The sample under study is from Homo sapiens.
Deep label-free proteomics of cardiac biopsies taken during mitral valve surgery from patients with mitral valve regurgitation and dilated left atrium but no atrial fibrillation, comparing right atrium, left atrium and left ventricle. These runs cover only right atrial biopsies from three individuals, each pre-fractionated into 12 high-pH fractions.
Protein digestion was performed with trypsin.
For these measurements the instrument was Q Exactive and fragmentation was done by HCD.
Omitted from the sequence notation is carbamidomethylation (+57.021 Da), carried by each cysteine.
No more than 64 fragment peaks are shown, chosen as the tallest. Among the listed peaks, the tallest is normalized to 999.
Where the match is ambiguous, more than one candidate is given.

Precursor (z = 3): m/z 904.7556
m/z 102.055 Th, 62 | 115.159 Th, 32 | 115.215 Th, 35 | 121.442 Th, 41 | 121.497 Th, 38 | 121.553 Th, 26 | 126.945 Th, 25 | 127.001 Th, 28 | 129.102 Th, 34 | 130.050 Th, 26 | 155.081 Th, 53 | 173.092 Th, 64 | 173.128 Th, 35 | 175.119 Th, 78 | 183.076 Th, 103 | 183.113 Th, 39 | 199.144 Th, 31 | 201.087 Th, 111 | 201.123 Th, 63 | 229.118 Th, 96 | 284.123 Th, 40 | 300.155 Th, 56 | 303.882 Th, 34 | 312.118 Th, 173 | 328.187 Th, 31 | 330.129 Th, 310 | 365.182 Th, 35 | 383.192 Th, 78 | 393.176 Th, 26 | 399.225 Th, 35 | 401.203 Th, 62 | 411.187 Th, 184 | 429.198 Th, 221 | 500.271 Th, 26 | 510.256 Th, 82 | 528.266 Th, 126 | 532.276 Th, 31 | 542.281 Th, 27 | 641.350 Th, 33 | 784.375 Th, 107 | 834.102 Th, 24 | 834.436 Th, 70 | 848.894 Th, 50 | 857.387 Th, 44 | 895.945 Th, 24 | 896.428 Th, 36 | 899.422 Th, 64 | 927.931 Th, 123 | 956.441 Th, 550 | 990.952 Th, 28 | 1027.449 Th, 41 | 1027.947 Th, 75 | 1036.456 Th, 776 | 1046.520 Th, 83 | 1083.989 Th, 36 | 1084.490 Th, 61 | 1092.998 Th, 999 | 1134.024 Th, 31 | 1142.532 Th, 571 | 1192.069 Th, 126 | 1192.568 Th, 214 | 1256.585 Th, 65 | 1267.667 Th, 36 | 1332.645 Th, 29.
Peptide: EAEVVLCGGTESMSQAPYCVRNVR
Certainty: confident, 99%
Elemental formula: C111H182N34O39S3
Error: -0.6 ppm
Protein: 3-ketoacyl-CoA thiolase, mitochondrial (ACAA2, P42765)
Residues: 110-133
Measured neutral mass: 2711.245 Da
Order not fixed by the main ion series: E1-A2, S12-A16, P17-V23
Peak annotations: {"a1": 102.055, "a2": 173.092, "y1": 175.119, "b2-H2O": 183.076, "internal-VV": 199.144, "b2": 201.087, "internal-EV-CO": 201.123, "internal-EV": 229.118, "internal-AEV": 300.155, "b3-H2O": 312.118, "internal-EVV": 328.187, "b3": 330.129, "internal-AEVV": 399.225, "a4": 401.203, "b4-H2O": 411.187, "b4": 429.198, "a5": 500.271, "b5-H2O": 510.256, "b5": 528.266, "y8(2+)": 532.276, "b6": 641.350, "y13(2+)": 784.375, "y14(2+)": 848.894, "y15(2+)": 899.422, "y16(2+)": 927.931, "y17(2+)": 956.441, "y18-H2O(2+)": 1027.449, "y18-NH3(2+)": 1027.947, "y18(2+)": 1036.456, "y8-NH3": 1046.520, "y19-H2O(2+)": 1083.989, "y19-NH3(2+)": 1084.490, "y19(2+)": 1092.998, "y20-NH3(2+)": 1134.024, "y20(2+)": 1142.532, "y21(2+)": 1192.069, "y21(2+) isotope": 1192.568, "y22(2+)": 1256.585, "y11-NH3": 1332.645}